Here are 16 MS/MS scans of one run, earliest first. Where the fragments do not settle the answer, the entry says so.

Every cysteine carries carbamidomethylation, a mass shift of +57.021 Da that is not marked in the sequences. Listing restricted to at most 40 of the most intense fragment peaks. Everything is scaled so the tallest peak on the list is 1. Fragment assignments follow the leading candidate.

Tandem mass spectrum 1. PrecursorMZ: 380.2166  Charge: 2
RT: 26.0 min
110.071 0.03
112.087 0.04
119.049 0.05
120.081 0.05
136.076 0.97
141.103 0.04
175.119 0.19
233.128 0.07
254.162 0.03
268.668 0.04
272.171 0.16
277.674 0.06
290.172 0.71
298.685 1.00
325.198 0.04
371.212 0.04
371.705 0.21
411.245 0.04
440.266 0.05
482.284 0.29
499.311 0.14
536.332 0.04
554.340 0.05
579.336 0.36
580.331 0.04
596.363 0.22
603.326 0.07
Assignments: -
Candidate: no reliable match

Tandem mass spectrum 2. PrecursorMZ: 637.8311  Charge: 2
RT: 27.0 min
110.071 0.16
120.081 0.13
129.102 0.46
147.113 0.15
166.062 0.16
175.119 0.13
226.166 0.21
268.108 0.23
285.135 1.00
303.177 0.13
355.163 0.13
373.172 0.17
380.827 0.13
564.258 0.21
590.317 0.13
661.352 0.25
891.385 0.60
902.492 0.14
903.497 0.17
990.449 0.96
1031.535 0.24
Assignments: 129.102 is y1-H2O; 147.113 is y1; 355.163 is b3-H2O; 373.172 is b3; 590.317 is y6; 661.352 is y7; 902.492 is y9; 1031.535 is y10
Candidate: DKELQAGVGTEK 90%
Theoretical neutral mass: 1273.6514 Da
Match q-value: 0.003
Residues whose order the peaks leave open: D1-K2, L4-Q5, G7-E11

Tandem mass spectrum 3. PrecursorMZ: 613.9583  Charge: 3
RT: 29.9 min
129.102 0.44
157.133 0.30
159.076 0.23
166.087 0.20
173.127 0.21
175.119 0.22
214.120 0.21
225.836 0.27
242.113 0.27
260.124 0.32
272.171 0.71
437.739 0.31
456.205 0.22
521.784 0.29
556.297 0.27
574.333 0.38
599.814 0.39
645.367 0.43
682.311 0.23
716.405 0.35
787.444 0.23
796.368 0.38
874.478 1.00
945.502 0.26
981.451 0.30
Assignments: 175.119 is y1; 437.739 is y7++; 521.784 is y9++; 874.478 is y7; 945.502 is y8
Candidate: MEDREHPALAEEEKR 70%

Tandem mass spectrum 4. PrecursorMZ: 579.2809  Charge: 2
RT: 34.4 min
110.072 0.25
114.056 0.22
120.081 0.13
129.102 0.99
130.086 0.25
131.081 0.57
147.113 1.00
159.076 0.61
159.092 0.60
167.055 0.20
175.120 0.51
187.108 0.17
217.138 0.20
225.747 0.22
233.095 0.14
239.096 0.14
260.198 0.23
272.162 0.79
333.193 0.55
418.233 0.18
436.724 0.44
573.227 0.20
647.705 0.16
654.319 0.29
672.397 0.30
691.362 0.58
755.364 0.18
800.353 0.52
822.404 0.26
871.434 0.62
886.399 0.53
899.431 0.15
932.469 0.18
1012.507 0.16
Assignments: 129.102 is y1-H2O; 130.086 is y1-NH3; 131.081 is a2; 147.113 is y1; 159.076 is b2; 272.162 is b3; 418.233 is y4-CH4SO; 654.319 is y6; 691.362 is y7-CH4SO; 755.364 is y7; 822.404 is y8-CH4SO; 886.399 is y8
Candidate: SALMTTATSM[Oxidation]K 95%
Theoretical neutral mass: 1156.5468 Da
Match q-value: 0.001
Residues whose order the peaks leave open: S1-A2, T6-M10

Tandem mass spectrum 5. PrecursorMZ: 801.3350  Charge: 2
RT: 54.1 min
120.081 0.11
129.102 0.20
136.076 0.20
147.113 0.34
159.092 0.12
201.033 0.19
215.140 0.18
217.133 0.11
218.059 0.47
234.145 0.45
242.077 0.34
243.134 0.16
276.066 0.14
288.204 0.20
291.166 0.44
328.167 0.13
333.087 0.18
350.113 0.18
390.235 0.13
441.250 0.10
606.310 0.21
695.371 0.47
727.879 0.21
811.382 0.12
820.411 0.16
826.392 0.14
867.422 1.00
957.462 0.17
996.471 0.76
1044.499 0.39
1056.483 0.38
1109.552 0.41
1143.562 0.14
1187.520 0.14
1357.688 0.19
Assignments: -
Candidate: not identified

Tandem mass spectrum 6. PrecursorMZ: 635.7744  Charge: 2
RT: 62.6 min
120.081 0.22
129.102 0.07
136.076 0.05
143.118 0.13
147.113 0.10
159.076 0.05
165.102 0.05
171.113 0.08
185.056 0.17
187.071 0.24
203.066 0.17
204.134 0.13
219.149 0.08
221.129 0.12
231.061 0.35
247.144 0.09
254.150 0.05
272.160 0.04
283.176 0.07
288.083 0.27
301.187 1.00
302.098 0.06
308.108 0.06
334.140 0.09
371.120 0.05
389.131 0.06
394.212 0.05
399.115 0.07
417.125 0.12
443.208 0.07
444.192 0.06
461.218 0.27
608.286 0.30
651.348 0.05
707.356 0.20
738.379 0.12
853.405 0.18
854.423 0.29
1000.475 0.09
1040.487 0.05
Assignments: -
Candidate: unassigned
Some peaks fit a peptide that may have been co-isolated: GLTFDSGGYNLK/2 at m/z 636.32, with 147.113 is y1; 171.113 is b2; 272.160 is b3; 651.348 is y6; 738.379 is y7; 853.405 is y8; 1000.475 is y9

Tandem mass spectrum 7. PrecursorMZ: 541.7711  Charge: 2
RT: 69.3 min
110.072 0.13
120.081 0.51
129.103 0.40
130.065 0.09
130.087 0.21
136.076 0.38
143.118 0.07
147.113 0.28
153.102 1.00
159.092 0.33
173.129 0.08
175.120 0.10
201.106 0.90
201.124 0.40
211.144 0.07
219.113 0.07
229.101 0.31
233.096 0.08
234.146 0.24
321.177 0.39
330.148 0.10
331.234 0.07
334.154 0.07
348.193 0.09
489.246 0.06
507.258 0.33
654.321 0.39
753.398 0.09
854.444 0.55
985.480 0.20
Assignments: -
Candidate: unassigned

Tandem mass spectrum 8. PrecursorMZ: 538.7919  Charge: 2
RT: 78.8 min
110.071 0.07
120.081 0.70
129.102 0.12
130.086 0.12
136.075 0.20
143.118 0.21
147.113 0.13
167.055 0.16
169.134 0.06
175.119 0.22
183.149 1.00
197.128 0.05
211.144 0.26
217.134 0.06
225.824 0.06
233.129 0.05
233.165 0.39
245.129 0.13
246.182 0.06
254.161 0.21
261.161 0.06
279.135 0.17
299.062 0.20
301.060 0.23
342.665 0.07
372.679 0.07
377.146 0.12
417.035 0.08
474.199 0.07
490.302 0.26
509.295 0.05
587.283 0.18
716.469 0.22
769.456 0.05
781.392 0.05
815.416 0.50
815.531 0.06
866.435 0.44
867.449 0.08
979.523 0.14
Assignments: -
Candidate: none found

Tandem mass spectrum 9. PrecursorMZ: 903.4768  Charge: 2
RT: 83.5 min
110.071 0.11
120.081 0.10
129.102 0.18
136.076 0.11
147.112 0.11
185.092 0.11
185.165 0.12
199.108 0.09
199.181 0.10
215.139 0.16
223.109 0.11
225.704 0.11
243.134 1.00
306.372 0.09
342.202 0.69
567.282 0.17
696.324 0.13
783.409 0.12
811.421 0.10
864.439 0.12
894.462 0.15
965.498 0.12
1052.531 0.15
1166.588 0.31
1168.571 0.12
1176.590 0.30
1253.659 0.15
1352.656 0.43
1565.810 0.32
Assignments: -
Candidate: unassigned

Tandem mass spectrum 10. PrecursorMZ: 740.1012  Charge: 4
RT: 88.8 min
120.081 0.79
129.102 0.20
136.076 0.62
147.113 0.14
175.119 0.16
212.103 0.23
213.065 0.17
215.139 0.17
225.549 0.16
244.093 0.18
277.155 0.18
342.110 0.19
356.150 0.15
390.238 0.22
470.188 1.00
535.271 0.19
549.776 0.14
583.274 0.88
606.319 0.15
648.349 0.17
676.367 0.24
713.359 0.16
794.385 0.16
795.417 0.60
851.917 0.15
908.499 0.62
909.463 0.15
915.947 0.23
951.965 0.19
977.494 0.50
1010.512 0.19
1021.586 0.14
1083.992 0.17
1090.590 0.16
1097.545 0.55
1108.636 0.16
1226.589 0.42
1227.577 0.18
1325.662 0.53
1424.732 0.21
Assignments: -
Candidate: not identified

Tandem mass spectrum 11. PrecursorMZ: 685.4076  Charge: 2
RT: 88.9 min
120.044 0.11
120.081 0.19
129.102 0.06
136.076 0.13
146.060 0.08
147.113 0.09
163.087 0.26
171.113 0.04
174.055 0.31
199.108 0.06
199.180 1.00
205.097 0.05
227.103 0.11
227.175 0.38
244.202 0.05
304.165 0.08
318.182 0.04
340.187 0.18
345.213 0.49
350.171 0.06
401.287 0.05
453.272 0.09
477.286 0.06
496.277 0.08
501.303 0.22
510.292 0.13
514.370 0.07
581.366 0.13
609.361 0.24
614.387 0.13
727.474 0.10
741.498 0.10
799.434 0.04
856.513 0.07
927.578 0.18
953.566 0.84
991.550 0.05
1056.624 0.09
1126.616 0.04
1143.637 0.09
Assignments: -
Candidate: no reliable match

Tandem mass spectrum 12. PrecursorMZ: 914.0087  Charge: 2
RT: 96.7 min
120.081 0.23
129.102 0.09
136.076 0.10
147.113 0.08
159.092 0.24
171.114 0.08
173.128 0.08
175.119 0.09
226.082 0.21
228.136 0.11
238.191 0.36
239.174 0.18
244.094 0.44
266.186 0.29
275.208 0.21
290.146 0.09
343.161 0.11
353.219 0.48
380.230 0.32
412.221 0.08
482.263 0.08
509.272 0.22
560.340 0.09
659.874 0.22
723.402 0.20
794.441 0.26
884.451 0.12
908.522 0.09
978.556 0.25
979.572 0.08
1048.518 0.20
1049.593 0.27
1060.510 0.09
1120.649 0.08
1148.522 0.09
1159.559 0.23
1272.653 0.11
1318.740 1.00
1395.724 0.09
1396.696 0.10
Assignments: -
Candidate: no confident match

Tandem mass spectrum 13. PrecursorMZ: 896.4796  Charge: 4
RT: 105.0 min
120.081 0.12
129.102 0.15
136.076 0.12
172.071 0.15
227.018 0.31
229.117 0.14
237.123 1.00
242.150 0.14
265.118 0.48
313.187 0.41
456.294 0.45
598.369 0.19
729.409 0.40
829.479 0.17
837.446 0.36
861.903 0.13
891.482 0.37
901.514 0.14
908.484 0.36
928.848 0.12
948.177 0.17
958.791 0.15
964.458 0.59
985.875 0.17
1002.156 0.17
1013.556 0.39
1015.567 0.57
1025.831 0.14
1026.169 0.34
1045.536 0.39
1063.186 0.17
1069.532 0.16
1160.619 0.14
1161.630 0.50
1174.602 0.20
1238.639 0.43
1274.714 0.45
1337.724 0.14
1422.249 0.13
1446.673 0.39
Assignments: -
Candidate: no confident match

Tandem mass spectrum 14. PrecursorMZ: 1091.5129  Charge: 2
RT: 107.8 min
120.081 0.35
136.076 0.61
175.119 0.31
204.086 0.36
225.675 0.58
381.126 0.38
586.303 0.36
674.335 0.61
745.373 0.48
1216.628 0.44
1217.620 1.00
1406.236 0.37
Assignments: 120.081 is imm F; 136.076 is imm Y; 381.126 is b3; 674.335 is y6; 745.373 is y7; 1216.628 is y11
Candidate: CGYPGGIFNPLNFAPTEEAK 60%

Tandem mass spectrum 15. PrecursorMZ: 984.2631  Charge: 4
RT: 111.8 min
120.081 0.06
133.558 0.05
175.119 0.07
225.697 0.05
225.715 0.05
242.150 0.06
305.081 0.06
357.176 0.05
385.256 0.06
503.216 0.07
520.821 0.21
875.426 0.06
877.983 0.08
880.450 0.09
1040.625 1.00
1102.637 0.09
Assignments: 120.081 is imm F; 175.119 is y1; 242.150 is b2; 357.176 is b3; 385.256 is y3; 520.821 is y9++; 1040.625 is y9
Candidate: LQDPSFLEEAQLIDVREPEEVAQASVPGFQILPLR 60%

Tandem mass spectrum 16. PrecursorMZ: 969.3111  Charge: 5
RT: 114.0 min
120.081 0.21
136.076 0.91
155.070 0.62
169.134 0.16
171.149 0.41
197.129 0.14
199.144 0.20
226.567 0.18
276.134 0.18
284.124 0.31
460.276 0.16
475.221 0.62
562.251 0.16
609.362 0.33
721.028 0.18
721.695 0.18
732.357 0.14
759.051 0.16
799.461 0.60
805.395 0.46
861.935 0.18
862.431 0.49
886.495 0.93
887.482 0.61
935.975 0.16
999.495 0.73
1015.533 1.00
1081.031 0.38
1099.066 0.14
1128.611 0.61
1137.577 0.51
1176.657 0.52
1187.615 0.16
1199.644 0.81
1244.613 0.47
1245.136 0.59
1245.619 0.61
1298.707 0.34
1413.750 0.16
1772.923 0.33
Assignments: -
Candidate: none found

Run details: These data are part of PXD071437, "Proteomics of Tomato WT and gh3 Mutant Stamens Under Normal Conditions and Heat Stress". Organism: Solanum lycopersicum. Proteomes of tomato Micro-Tom wild type and gh3 mutant stamens are compared. Stamens from 10 mm buds were sampled under normal conditions and after 5 days of heat stress. The design tests genotype and heat effects. Experimental condition: strain: Micro-Tom; material: stamens from 10 mm floral buds. The proteins underwent trypsin digestion. MS instrument: Q Exactive.